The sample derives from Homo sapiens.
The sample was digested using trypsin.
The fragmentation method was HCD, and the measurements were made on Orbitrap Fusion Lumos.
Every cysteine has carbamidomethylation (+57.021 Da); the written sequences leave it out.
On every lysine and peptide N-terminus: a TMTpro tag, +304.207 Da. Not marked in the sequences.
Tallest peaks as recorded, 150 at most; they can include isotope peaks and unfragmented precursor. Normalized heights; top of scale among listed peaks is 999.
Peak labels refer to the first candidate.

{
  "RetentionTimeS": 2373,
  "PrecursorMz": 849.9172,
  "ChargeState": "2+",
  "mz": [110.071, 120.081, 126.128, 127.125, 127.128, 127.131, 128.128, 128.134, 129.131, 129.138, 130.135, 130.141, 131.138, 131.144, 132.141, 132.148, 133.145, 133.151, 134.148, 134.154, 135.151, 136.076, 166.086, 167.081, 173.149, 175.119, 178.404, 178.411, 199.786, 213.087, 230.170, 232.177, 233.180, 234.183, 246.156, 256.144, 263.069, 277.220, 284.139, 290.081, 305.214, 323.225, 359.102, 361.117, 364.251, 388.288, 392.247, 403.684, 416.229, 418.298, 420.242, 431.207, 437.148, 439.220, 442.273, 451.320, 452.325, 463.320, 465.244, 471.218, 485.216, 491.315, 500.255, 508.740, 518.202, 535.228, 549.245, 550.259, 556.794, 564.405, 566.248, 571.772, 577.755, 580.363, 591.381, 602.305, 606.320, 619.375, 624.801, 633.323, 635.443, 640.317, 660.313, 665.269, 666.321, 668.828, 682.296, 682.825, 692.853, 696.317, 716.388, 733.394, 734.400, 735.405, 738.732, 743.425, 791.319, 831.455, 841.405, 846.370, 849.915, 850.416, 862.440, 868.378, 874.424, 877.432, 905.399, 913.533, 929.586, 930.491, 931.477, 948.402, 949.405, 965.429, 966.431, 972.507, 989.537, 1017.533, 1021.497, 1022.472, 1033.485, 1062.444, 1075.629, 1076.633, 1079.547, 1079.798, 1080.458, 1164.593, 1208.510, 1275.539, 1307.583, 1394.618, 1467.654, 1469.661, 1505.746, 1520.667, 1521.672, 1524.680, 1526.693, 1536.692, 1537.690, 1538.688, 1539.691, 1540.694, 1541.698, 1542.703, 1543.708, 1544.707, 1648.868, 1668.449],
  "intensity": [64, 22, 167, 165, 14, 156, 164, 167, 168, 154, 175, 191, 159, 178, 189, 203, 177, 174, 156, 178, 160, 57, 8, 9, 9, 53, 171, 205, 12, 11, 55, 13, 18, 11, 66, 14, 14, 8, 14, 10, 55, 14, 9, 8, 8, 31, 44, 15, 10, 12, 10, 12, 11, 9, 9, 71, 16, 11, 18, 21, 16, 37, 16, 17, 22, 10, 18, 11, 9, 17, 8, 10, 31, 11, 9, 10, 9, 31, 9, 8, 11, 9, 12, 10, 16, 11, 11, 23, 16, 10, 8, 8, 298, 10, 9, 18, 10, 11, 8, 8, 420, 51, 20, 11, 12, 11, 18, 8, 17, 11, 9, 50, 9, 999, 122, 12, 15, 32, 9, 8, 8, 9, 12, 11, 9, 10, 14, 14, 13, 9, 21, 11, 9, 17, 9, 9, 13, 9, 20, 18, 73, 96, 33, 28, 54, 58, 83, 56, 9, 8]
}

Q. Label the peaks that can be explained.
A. y1 +R at 175.119, y2 +A at 246.156, y4 +CE at 535.228, y5 +F at 682.296, y6 +W at 868.378, y7 +P at 965.429, y8 +D at 1080.458, y9 +Q at 1208.510, y10 +V at 1307.583, b1 +S at 392.247, b2 +V at 491.315, b3 +Q at 619.375, b4 +D at 734.400, b5 +P at 831.455, b6 +W at 1017.533, b7 +F at 1164.593, y4-NH3 at 518.202, y5-NH3 at 665.269, y7-NH3 at 948.402, y8-H2O at 1062.444, b4-H2O at 716.388, a1 at 364.251, a2 at 463.320, a3 at 591.381, a6 at 989.537, parent-NH3++ at 841.405, parent++ at 849.915, int DP at 213.087, int PW-CO at 256.144, int PW at 284.139, int CE at 290.081, int CEA at 361.117, int PWF at 431.207, int FCE at 437.148, int PWFCEA at 791.319, immonium F at 120.081, tag ion at 305.214, reporter ion at 126.128, reporter ion at 127.125, reporter ion at 127.128, reporter ion at 127.131, reporter ion at 128.128, reporter ion at 128.134, reporter ion at 129.131, reporter ion at 129.138, reporter ion at 130.135, reporter ion at 130.141, reporter ion at 131.138, reporter ion at 131.144, reporter ion at 132.141, reporter ion at 132.148, reporter ion at 133.145, reporter ion at 133.151, reporter ion at 134.148, reporter ion at 134.154, reporter ion at 135.151, b4 iso1 at 735.405, parent++ iso1 at 850.416, y7-NH3 iso1 at 949.405, y7 iso1 at 966.431

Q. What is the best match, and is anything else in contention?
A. SVQDPWFCEAR (99%)

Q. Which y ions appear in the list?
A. y1, y2, y4, y5, y6, y7, y8, y9 and y10.

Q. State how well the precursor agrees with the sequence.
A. By calculation the m/z is 849.9151, which means an error of +2.5 ppm.

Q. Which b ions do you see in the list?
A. b1, b2, b3, b4, b5, b6 and b7.